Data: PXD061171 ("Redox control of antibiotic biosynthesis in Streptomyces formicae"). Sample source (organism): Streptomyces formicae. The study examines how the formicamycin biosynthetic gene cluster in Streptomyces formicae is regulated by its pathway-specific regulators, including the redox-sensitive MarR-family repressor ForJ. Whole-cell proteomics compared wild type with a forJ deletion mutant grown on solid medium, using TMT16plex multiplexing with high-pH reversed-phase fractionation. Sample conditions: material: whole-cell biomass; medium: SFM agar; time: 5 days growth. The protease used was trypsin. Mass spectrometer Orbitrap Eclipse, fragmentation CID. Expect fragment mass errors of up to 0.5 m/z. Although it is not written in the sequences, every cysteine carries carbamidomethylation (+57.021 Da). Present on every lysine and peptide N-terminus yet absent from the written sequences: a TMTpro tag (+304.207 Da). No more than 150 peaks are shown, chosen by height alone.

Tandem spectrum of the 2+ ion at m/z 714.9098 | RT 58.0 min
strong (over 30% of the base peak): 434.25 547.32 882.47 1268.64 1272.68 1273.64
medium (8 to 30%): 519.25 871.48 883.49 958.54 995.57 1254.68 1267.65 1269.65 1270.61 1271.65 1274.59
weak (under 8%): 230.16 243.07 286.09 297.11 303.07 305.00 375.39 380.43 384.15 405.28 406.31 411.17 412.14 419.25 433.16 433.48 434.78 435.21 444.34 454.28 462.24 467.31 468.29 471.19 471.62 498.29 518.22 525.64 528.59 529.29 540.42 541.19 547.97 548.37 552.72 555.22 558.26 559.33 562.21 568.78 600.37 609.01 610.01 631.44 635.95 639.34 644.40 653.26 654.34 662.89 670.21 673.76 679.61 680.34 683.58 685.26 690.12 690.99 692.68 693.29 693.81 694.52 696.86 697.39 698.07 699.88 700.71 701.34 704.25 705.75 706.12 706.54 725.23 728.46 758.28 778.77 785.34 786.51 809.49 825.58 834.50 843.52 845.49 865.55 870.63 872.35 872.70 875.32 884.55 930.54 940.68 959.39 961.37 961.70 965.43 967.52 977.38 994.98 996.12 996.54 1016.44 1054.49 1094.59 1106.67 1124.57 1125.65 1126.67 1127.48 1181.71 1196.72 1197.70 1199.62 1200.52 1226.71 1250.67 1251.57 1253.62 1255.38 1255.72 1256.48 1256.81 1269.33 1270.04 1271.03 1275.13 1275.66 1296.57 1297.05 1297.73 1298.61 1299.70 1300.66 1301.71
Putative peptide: EIPGGLSPAQR
Conf.: 99%
PTMs: only the fixed ones
Intensity explained: 50%
Cleavages seen: 8 of 10
Protein match: Neopullulanase / Maltodextrin glucosidase (KY5_2221c, A0A291Q692)
Peaks accounted for: y9 = 882.47, b2 = 547.32, b1 = 434.25, y10 = 995.57, b7 = 958.54, y9 isotope = 883.49, b10 = 1254.68, a2 = 519.25, b6 = 871.48, y4 = 471.19, a1 = 406.31, y4-17 = 454.28, precursor-18(2+) = 706.12, y5 = 558.26, y8 = 785.34, b4 = 701.34, b9 = 1126.67, b7-18 = 940.68, y9-17 = 865.55, y5-17 = 541.19, b7 isotope = 959.39, y5 isotope = 559.33, b6 isotope = 872.35, y8 isotope = 786.51, b9 isotope = 1127.48